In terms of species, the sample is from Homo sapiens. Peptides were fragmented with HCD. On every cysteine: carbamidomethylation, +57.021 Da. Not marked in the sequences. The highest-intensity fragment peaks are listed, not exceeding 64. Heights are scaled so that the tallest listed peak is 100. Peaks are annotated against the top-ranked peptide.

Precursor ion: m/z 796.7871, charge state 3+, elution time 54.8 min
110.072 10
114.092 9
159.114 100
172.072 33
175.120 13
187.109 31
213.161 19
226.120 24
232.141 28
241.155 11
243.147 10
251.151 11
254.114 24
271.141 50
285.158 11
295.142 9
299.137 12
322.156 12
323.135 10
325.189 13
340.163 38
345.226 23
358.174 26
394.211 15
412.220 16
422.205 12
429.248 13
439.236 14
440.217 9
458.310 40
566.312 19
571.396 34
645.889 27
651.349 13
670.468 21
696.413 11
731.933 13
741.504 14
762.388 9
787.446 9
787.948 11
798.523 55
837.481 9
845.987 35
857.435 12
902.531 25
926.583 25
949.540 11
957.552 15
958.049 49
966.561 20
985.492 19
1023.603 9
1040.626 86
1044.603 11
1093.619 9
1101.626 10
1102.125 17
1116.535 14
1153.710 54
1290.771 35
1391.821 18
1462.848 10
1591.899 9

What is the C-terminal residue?
R (arginine).

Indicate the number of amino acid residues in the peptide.
Residue count: 23.

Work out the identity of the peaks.
| m/z | ion |
|---|---|
| 175.120 | y1 |
| 232.141 | y2 |
| 345.226 | y3 |
| 458.310 | y4 |
| 571.396 | y5 |
| 670.468 | y6 |
| 741.504 | y7 |
| 798.523 | y8 |
| 926.583 | y9 |
| 1040.626 | y10 |
| 1153.710 | y11 |
| 1290.771 | y12 |
| 645.889 | y12^2+ |
| 1391.821 | y13 |
| 696.413 | y13^2+ |
| 1462.848 | y14 |
| 731.933 | y14^2+ |
| 1591.899 | y15 |
| 845.987 | y16^2+ |
| 902.531 | y17^2+ |
| 966.561 | y18^2+ |
| 1044.603 | y20^2+ |
| 1101.626 | y21^2+ |
| 187.109 | b2 |
| 358.174 | b4 |
| 1023.603 | y10-NH3 |
| 787.446 | y15-H2O^2+ |
| 787.948 | y15-NH3^2+ |
| 837.481 | y16-NH3^2+ |
| 957.552 | y18-H2O^2+ |
| 958.049 | y18-NH3^2+ |
| 340.163 | b4-H2O |
| 439.236 | b5-H2O |
| 440.217 | b5-NH3 |
| 159.114 | a2 |
| 172.072 | NG internal |
| 213.161 | IV internal |
| 251.151 | HL internal |
| 271.141 | VNG internal |
| 285.158 | GVQ internal |
| 110.072 | imm(H) |
| 1102.125 | y21^2+ M+1 |

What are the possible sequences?
1. SVNGVQIVEATHLNQGAVILLGR - very strong